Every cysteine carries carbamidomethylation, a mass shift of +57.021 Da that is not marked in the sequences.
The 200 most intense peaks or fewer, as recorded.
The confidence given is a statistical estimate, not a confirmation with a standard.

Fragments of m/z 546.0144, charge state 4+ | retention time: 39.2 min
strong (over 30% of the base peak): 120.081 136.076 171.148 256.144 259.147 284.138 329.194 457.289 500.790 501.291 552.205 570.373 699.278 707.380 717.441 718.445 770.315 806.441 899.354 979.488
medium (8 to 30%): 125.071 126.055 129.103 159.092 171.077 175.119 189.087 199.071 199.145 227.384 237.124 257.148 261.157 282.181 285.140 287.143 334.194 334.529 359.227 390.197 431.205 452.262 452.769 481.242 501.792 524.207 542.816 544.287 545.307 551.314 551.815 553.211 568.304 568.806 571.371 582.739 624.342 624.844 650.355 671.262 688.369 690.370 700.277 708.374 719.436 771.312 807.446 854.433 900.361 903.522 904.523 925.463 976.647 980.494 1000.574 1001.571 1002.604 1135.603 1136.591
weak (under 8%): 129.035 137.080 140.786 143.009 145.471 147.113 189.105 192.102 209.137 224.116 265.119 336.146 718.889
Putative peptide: ESSEHFAEYTPWFIKPGR, probable
Modified residues: none
Theoretical neutral mass: 2180.0327 Da
Precursor error: -1.9 ppm
Intensity explained: 59%
Cleavages seen: 8 of 17
Protein: Alpha-galactosidase (melA, P06720)
Protein's organism: Escherichia coli
Termini: one end was not made by the enzyme
Order taken from the database: E1-Y9, P16-G17
Peak labels:
| m/z | ion |
|---|---|
| 136.076 | Y immonium |
| 500.790 | y8++ |
| 717.441 | y6 |
| 120.081 | F immonium |
| 501.291 | y8++ M+1 |
| 570.373 | y5 |
| 899.354 | b8-H2O |
| 329.194 | y3 |
| 552.205 | b5-H2O |
| 457.289 | y4 |
| 284.138 | internal PW |
| 699.278 | b6-H2O |
| 770.315 | b7-H2O |
| 718.445 | y6 M+1 |
| 256.144 | internal PW-CO |
| 452.262 | y7++ |
| 1000.574 | y8 |
| 551.314 | y9++ |
| 900.361 | b8-H2O M+1 |
| 903.522 | y7 |
| 700.277 | b6-H2O M+1 |
| 1001.571 | y8 M+1 |
| 501.792 | y8++ M+2 |
| 159.092 | W immonium |
| 334.194 | y8+++ |
| 189.087 | a2 |
| 175.119 | y1 |
| 571.371 | y5 M+1 |
| 199.071 | b2-H2O |
| 431.205 | internal PWF |
| 904.523 | y7 M+1 |
| 359.227 | y6++ |
| 334.529 | y8+++ M+1 |
| 237.124 | internal YT-CO |
| 553.211 | b5-H2O M+1 |
| 285.140 | internal PW M+1 |
| 551.815 | y9++ M+1 |
| 257.148 | internal PW-CO M+1 |
| 688.369 | y11-H2O++ |
| 265.119 | internal YT |
| 137.080 | Y immonium M+1 |

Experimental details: The study covers Escherichia coli and Saccharomyces cerevisiae. Experimental condition: material: recombinant Trx-Pol32 RBM (aa 248-264) fusion protein expressed in E. coli; treatment: in vitro kinase reaction with TAP-tagged Cdc5. Peptides were generated by digestion with trypsin. The spectra come from Orbitrap Exploris 480, and fragmentation was by HCD.